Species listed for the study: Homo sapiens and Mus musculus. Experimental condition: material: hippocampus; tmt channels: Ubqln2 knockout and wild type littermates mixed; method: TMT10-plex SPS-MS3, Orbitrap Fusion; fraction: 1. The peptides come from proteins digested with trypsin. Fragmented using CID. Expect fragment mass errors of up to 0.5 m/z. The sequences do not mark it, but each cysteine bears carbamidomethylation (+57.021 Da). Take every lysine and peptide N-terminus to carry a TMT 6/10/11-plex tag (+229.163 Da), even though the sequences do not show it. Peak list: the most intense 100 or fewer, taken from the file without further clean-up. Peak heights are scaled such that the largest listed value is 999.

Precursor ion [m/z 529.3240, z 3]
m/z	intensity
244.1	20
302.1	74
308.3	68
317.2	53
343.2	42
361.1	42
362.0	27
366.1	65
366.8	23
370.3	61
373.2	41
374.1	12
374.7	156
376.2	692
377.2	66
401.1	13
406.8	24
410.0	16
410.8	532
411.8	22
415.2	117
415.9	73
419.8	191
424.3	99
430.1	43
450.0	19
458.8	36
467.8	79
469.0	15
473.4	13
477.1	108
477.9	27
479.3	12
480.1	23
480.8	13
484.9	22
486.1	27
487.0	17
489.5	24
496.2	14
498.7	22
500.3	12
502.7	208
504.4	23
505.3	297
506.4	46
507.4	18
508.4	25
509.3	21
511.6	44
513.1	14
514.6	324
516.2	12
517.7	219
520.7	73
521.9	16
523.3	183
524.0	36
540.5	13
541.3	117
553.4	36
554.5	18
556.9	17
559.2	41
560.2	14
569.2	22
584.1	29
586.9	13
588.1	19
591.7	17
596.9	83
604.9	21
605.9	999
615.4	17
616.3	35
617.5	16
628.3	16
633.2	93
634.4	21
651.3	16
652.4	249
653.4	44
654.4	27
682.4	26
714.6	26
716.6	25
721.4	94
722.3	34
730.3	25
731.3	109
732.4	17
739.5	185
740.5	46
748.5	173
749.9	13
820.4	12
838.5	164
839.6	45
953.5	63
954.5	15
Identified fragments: [(376.2, "y1 +K"), (505.3, "y2 +E"), (633.2, "y3 +Q"), (748.5, "y4 +N(deam)"), (374.7, "y4 2+"), (424.3, "y5 2+ +V"), (467.8, "y6 2+ +S"), (517.7, "y7 2+ +V"), (343.2, "b1 +L"), (553.4, "b3 +PL"), (652.4, "b4 +V"), (739.5, "b5 +S"), (838.5, "b6 +V"), (419.8, "b6 2+"), (953.5, "b7 +N(deam)"), (477.1, "b7 2+"), (541.3, "b8 2+ +Q"), (605.9, "b9 2+ +E"), (616.3, "y3-NH3"), (731.3, "y4-NH3"), (415.2, "y5-H2O 2+"), (721.4, "b5-H2O"), (410.8, "b6-H2O 2+"), (596.9, "b9-H2O 2+"), (523.3, "p-H2O 3+"), (377.2, "y1 iso1"), (506.4, "y2 iso1"), (653.4, "b4 iso1"), (722.3, "b5-H2O iso1"), (732.4, "y4-NH3 iso1"), (740.5, "b5 iso1"), (839.6, "b6 iso1"), (954.5, "b7 iso1")]
Peptide: LPLVSVN(deam)QEK
Chance of being right: 99%
Modifications: deamidation on N7 | Theoretical neutral mass: 1584.9493 Da | Precursor error: +0.6 ppm | Matched intensity: 71% | Bond coverage: 8 of 9 | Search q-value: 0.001 | Source protein: Calcium-activated potassium channel subunit alpha-1 (Kcnma1, Q08460) | Position in protein: 957-966 | Taxon: Mus musculus | Neutral mass: 1584.950 Da | Residues whose order the peaks leave open: P2-L3